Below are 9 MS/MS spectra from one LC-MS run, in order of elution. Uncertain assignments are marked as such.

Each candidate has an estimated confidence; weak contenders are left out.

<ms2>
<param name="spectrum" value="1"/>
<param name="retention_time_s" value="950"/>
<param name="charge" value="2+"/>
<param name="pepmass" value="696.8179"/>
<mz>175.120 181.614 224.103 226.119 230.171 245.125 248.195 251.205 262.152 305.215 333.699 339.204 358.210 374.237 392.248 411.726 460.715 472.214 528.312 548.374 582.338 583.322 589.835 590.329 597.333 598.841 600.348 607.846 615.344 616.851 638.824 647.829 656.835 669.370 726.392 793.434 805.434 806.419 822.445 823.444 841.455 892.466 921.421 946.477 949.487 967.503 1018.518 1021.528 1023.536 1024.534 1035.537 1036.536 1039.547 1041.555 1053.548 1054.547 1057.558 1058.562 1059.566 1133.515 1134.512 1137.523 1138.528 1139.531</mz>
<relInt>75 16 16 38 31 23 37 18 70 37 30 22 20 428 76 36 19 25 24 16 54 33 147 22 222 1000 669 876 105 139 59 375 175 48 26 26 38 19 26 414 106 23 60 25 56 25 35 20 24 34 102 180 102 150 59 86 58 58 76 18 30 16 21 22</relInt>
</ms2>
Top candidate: (tmtpro)-S(ph)PGS(ph)PQLSR (very high)
Taxon: Mus musculus
Peak assignments: y5 600.348, y8-98 823.444, prec-98(2+) 647.829, y1 175.120, y2 262.152, y8 921.421, y5-18 582.338, y6-98 669.370, cleaved tag 305.215, y5-17 583.322, y7-98 726.392, b1 472.214, b3-98 528.312, y2-17 245.125, internal-PQL 339.204, y3-17 358.210

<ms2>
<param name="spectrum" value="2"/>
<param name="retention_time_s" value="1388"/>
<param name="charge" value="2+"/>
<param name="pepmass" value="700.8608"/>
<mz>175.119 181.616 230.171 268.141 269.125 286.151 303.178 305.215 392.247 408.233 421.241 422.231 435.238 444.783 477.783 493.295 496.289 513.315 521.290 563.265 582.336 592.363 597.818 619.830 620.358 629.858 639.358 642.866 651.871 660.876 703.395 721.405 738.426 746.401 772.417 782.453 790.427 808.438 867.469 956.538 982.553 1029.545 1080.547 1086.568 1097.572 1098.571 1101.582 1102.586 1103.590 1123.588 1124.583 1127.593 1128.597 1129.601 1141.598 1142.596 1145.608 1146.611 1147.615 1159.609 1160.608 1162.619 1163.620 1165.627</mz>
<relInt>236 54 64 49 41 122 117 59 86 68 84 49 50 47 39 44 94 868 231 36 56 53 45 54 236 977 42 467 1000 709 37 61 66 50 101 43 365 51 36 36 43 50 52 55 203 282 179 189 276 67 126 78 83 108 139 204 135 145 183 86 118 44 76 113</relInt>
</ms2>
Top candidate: (tmtpro)-SEVTS(ph)PIQR (very high)
Taxon: Mus musculus
Peak assignments: prec-98(2+) 651.871, y4 513.315, b5-98 790.427, y1 175.119, b3 620.358, b2 521.290, y2-17 286.151, y2 303.178, y4-17 496.289, b1 392.247, b4 721.405, cleaved tag 305.215, y5-98 582.336, a3 592.363, a2 493.295, y7-98 782.453, b4-18 703.395

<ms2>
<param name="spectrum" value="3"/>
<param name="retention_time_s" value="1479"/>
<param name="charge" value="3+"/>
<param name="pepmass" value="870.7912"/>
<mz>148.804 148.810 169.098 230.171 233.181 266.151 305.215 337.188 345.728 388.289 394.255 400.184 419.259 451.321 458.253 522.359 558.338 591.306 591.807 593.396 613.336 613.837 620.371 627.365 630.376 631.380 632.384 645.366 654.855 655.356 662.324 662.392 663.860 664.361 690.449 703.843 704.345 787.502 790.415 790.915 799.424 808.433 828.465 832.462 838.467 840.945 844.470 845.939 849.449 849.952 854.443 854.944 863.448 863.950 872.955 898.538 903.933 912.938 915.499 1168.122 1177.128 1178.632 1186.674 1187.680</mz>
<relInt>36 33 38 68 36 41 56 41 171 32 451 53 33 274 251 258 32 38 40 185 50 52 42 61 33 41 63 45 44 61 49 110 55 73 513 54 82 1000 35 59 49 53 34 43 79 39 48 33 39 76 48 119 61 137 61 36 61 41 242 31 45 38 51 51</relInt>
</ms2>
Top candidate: (tmtpro)-NSRPSS(ph)PVNTPSSQPPAAK(tmtpro) (high) / (tmtpro)-NSRPS(ph)SPVNTPSSQPPAAK(tmtpro) (very low)
Taxon: Mus musculus
Peak assignments (top candidate): y5 787.502, y4 690.449, y5(2+) 394.255, y1 451.321, y2 522.359, b6-98(2+) 458.253, b6-98 915.499, y3 593.396, y4(2+) 345.728, b3 662.392, b10-18(2+) iso1 704.345, b10-98(2+) iso1 664.361, b14-98(2+) 863.448, cleaved tag 305.215, b10-98(2+) 663.860, b10-18(2+) 703.843, internal-NTPS 400.184, b9-98(2+) iso1 613.837, y9 iso1 1187.680, y9 1186.674, b9-98(2+) 613.336, b9(2+) 662.324, b13-98(2+) 799.424, b3-17 645.366, internal-PPA 266.151, internal-PPAA 337.188, internal-PA 169.098, y6-17 898.538, b5-18 828.465, b1 419.259

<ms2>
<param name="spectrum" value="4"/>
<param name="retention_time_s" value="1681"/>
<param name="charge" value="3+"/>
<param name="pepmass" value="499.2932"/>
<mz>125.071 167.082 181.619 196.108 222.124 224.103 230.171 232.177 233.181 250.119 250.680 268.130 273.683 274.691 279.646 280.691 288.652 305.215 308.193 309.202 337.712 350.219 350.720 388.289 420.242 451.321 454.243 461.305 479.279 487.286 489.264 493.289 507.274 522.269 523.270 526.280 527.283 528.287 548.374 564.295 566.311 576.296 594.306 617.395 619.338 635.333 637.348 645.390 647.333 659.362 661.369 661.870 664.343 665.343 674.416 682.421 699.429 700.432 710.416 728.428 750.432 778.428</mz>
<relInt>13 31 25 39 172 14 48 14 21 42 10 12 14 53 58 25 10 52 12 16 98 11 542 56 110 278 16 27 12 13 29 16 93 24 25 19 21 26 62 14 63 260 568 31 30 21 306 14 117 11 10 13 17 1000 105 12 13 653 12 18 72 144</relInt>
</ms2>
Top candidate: (tmtpro)-DSSPGSLPK(tmtpro) (high)
Taxon: Mus musculus
Peak assignments: b3 594.306, y1 451.321, b3-18 576.296, b1 420.242, b2 507.274, a3 566.311, y2 548.374, y2(2+) 274.691, cleaved tag 305.215, b2-18 489.264, prec-18(3+) 493.289, a2 479.279

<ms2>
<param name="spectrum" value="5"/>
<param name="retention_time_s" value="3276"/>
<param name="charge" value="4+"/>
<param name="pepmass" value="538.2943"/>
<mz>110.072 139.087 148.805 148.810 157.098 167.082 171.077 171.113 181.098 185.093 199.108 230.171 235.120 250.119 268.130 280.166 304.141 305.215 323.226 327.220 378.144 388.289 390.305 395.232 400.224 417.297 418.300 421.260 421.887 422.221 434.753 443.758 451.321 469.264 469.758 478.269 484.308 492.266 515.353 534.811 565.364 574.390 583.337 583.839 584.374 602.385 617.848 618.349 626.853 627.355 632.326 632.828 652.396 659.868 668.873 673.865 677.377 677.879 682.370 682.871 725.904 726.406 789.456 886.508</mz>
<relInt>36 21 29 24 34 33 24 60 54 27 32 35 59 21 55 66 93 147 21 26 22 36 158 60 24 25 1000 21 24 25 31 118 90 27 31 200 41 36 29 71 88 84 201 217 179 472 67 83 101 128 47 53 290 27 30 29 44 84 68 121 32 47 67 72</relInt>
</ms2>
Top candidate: (tmtpro)-LPSPTSPLS(ph)PHSNK(tmtpro) (very high)
Taxon: Mus musculus
Peak assignments: b1 418.300, b3 602.385, y3 652.396, y8-98(2+) iso1 583.839, y8-98(2+) 583.337, y6-98(2+) 478.269, b3-18 584.374, a1 390.305, cleaved tag 305.215, y9-98(2+) iso1 627.355, y5(2+) 443.758, y9-98(2+) 626.853, y1 451.321, y2 565.364, a3 574.390, y5 886.508, y7-98(2+) 534.811, y4 789.456, internal-PT-28 171.113, y4(2+) 395.232, internal-PH 235.120, internal-PT-18 181.098, y8(2+) iso1 632.828, y11-98(2+) iso1 726.406, y8(2+) 632.326, y10-98(2+) 677.377, imm. H 110.072, internal-PS-28 157.098, internal-PS-18 167.082, internal-PT 199.108, y11-98(2+) 725.904, y5-18(2+) 434.753, b2 515.353, internal-PS 185.093, y8(3+) iso1 422.221, y8(3+) 421.887, internal-PLS(ph) 378.144

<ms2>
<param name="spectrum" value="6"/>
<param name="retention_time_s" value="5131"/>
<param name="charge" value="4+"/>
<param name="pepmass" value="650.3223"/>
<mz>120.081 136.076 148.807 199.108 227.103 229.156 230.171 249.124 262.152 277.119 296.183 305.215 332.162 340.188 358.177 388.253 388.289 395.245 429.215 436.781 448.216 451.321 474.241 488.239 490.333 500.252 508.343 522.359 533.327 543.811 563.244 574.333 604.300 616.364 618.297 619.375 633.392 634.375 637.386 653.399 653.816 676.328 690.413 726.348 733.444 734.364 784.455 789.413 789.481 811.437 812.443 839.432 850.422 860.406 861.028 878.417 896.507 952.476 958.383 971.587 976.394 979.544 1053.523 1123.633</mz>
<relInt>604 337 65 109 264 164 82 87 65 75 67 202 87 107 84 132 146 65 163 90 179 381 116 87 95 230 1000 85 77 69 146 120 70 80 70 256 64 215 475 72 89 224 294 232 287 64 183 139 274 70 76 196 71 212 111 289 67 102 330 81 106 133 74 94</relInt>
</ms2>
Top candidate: (tmtpro)-T(ph)WC(cam)GSPPYAAPELFEGK(tmtpro) (very high)
Taxon: Mus musculus
Peak assignments: y2 508.343, imm. F 120.081, y3 637.386, y1 451.321, imm. Y 136.076, b5-18 958.383, b5-98 878.417, y3-18 619.375, internal-PPYAA 500.252, cleaved tag 305.215, y4 784.455, internal-PPYA 429.215, b2-98 574.333, internal-PEL 340.188, b5 976.394, y2-18 490.333, y7 1123.633, internal-PYA 332.162, internal-PPY 358.177, b3-98 734.364

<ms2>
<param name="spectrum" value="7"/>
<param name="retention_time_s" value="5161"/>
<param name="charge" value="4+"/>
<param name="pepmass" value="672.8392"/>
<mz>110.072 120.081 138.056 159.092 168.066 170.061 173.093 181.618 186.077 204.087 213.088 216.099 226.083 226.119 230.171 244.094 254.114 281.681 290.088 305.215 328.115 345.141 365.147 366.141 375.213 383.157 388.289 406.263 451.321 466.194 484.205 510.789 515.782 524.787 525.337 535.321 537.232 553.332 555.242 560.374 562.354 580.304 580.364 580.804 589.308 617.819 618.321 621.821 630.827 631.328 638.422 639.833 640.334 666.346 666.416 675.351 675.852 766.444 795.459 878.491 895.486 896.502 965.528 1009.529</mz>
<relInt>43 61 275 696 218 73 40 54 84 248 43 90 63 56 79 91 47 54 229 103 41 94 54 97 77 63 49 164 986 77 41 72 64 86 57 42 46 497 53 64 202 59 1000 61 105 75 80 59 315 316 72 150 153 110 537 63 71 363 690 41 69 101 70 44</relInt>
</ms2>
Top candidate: (tmtpro)-TFLETS(ph)TETALTNEWEK(tmtpro) (low) / (tmtpro)-TFLETST(ph)ETALTNEWEK(tmtpro) (very low) / (tmtpro)-TFLETSTET(ph)ALTNEWEK(tmtpro) (very low) / (tmtpro)-TFLETSTETALT(ph)NEWEK(tmtpro) (very low)
Taxon: Mus musculus
Peak assignments (top candidate): y2 580.364, y1 451.321, imm. W 159.092, b4 795.459, b3 666.416, b2 553.332, y3 766.444, y2-18 562.354, b1 406.263, cleaved tag 305.215, b5 896.502, internal-TNE 345.141, internal-NE 244.094, internal-TN 216.099, y3-17(2+) 375.213, a3 638.422, b6-98 965.528, y4 895.486, internal-NE-18 226.083, imm. F 120.081, a2 525.337, y2-18(2+) 281.681, y5 1009.529, b2-18 535.321, b5-18 878.491, internal-TA 173.093

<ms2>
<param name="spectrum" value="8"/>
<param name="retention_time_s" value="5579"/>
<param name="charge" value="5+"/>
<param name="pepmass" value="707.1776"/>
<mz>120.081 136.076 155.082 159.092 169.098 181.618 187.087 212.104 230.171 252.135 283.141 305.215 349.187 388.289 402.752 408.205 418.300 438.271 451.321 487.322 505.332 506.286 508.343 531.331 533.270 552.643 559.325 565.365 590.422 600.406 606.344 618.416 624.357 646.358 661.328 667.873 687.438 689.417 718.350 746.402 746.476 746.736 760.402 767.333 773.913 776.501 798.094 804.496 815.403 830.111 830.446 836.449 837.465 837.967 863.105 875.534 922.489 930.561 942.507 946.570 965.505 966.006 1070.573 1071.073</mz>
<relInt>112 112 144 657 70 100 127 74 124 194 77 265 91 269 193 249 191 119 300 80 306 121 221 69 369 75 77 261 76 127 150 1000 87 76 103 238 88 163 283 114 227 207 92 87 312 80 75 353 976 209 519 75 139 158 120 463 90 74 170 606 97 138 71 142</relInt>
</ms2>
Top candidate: (tmtpro)-LSLWAAPPGPPLSGGLS(ph)PDSK(tmtpro)PGGAPSSSR (moderate) / (tmtpro)-LSLWAAPPGPPLS(ph)GGLSPDSK(tmtpro)PGGAPSSSR (very low)
Taxon: Mus musculus
Peak assignments (top candidate): b3 618.416, y9 815.403, imm. W 159.092, b6 946.570, b5 875.534, y5 533.270, b4 804.496, y13(2+) 773.913, b2 505.332, y8 718.350, cleaved tag 305.215, y9(2+) 408.205, y11(2+) 667.873, internal-PPG 252.135, b1 418.300, internal-PG 155.082, y20-98(2+) iso1 1071.073, y18-98(2+) iso1 966.006, b3-18 600.406, y7 661.328, y18-98(2+) 965.505, y3 349.187, y10(2+) 624.357, a4 776.501, b2-18 487.322, internal-PPGPPL 559.325, internal-PGGA 283.141, a3 590.422, internal-PGG 212.104, y20-98(2+) 1070.573, internal-AP 169.098

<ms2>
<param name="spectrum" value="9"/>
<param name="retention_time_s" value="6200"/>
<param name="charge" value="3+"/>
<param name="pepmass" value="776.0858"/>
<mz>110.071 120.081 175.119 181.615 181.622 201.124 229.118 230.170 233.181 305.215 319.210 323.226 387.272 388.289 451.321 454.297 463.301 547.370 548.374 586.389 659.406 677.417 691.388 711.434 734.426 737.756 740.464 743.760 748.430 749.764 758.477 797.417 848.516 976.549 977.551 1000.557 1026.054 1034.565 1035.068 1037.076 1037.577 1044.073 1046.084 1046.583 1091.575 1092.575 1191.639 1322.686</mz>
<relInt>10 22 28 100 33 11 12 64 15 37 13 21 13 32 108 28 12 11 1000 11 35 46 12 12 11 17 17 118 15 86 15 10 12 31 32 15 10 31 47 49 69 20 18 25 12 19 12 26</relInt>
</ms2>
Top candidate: (tmtpro)-S(ph)K(tmtpro)TMVDELFAEIVR (low) / (tmtpro)-SK(tmtpro)T(ph)MVDELFAEIVR (very low)
Taxon: Mus musculus
Peak assignments (top candidate): cleaved tag 305.215, y8 iso1 977.551, y8 976.549, b3-98(2+) 454.297, y1 175.119, imm. F 120.081, y3 387.272, b7-98(2+) 691.388, y9 1091.575, y6 734.426

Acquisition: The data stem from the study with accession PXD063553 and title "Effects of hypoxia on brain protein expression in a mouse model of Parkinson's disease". The biological source of the sample is Mus musculus. Substantia nigra lysed in urea/SDS EPPS buffer, reduced, alkylated, SP3 cleanup, Lys-C/trypsin digestion, TMTpro labelling and pooling; Fe-NTA phosphopeptide enrichment, flow-through for total proteome with basic reversed-phase fractionation; Orbitrap Fusion Lumos/Eclipse LC-MS/MS. Sample details: strain: C57BL/6J; material: substantia nigra; extract: phosphopeptide enrichment (Fe-NTA); method: TMTpro multiplex, Orbitrap LC-MS/MS; mixed conditions: alpha-synuclein monomer or preformed fibril injection, normoxia (21% oxygen) or hypoxia (11% oxygen). Peptides were produced with trypsin as the protease. These are HCD spectra.